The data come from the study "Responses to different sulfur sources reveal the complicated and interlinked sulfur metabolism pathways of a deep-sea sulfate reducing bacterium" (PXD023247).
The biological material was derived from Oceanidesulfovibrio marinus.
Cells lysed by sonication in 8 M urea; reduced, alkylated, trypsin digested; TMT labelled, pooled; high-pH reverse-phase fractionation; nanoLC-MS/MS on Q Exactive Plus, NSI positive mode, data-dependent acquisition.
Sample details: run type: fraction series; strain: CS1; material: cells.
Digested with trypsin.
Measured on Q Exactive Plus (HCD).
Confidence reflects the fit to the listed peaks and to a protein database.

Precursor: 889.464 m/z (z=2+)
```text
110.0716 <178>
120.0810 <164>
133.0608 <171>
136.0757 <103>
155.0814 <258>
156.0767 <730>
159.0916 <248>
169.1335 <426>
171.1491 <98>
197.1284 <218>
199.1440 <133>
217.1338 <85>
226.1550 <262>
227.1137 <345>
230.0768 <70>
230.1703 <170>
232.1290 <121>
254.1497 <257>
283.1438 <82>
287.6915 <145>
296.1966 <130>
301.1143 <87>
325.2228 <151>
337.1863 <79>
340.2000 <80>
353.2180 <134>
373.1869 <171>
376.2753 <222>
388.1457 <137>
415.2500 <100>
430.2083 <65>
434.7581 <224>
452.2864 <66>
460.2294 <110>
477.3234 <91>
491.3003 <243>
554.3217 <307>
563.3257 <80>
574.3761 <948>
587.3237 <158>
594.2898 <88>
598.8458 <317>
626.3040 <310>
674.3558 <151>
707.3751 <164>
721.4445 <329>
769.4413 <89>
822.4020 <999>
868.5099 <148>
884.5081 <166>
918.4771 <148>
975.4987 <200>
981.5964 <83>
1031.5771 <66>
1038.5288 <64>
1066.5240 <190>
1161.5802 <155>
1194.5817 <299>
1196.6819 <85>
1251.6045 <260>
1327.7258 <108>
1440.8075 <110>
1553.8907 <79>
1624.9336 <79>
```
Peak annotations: 822.4020 [b5]; 1194.5817 [b8]; 1251.6045 [b9]; 1066.5240 [b7]; 133.0608 [y1]; 230.1703 [cleaved tag]; 120.0810 [imm(F)]; 707.3751 [b4]; 232.1290 [y2]; 594.2898 [b3]; 1038.5288 [a7]
Interpretation: [+229.1629]-GC[+57.0215]FLDPFQGPVVVN - 0.99
PTMs: a TMT 6/10/11-plex tag on the N-terminus and carbamidomethylation on C2 | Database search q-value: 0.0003 | Taxon: Oceanidesulfovibrio marinus | Cleavage: one end was not made by the enzyme